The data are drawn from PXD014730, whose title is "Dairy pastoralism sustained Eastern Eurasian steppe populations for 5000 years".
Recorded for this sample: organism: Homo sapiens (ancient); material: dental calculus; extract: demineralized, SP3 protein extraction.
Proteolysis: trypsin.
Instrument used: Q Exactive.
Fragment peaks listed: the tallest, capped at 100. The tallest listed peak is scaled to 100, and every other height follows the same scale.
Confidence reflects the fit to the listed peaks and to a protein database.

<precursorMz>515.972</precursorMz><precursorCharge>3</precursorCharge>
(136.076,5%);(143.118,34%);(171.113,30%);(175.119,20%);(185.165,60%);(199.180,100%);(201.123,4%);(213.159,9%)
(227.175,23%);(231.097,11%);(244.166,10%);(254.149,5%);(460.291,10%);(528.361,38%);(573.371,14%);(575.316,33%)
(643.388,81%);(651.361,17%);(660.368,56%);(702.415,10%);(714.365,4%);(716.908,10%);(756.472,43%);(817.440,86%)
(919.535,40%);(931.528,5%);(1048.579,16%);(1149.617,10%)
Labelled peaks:
y2 244.166
y4 528.361
y5 643.388
y6 756.472
y7 919.535
y8 1048.579
y9 1149.617
y9^2 575.316
y11^2 660.368
y12^2 716.908
b2 227.175
y11-H2O^2 651.361
a2 199.180
LG-CO internal 143.118
LG internal 171.113
TE internal 231.097
imm Y 136.076
Match: ILGLTEYLDRKPK [confident]
Chemical formula: C71H120N18O20
Theoretical neutral mass: 1544.8926 Da
Backbone bonds with an ion: 9 of 12
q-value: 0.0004
Residues the ladder does not order: G3-L4, R10-K11, P12-K13